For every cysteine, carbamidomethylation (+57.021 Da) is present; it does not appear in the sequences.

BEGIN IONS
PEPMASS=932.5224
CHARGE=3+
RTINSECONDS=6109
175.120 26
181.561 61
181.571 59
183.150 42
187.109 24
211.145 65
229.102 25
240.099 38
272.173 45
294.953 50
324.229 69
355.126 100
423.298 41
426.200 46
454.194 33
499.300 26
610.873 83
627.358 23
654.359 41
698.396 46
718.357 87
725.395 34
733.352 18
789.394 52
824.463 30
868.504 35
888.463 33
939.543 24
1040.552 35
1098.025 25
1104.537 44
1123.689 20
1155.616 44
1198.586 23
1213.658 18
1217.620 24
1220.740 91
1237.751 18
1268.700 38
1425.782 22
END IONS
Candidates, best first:
- IISGLGVGGIAVLSPMLISEVAPK(ac)EM(ox)R - probable
Bond coverage: 7 of 26; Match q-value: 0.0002; Protein match: Low-affinity glucose transporter HXT3 (HXT3, P32466)
Peak labels: y1+ at 175.120 | y5+ at 718.357 | y6+ at 789.394 | y7+ at 888.463 | y9+ at 1104.537 | y10+ at 1217.620 | b14+ at 1237.751 | y5-CH4SO+ at 654.359 | y6-CH4SO+ at 725.395 | y7-CH4SO+ at 824.463

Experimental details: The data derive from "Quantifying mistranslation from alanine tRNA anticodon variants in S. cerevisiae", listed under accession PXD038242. This sample is of Saccharomyces cerevisiae origin. Conditions of this sample: material: cells; medium: medium lacking leucine and uracil. Cleavage enzyme: trypsin. The peptide ions were fragmented by HCD; the mass spectrometer was Orbitrap Eclipse.